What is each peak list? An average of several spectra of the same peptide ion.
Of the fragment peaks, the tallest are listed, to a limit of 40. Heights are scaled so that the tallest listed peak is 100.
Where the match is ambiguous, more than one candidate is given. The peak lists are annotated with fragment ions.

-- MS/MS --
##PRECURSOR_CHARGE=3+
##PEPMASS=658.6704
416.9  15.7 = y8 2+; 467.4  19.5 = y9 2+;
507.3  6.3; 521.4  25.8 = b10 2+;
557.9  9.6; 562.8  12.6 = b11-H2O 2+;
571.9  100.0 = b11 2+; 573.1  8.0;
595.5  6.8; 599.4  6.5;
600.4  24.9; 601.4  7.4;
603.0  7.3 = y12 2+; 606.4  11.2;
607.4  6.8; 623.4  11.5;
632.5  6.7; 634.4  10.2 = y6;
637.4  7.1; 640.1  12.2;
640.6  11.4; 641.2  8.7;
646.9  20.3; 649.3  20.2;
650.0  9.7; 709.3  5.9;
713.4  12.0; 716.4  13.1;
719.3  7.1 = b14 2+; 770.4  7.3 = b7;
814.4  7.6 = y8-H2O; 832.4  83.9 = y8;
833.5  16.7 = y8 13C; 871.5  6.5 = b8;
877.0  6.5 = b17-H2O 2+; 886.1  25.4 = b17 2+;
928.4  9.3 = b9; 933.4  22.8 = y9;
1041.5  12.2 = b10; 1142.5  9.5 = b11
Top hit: DGHYVVVTGITPTPFGEGK - 0.99
Modifications: none
Elemental formula: C90H136N22O28
Calculated monoisotopic mass: 1972.9894 Da
Matched intensity: 64%
Bonds covered: 8 of 18
From protein: C-1-tetrahydrofolate synthase, cytoplasmic (SPBC839.16, Q8WZJ7)
Location: 362-380
Organism: Schizosaccharomyces pombe

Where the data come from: Organism: Schizosaccharomyces pombe. Fragmented by CID. The fragment scans are low resolution (about ±0.5 m/z).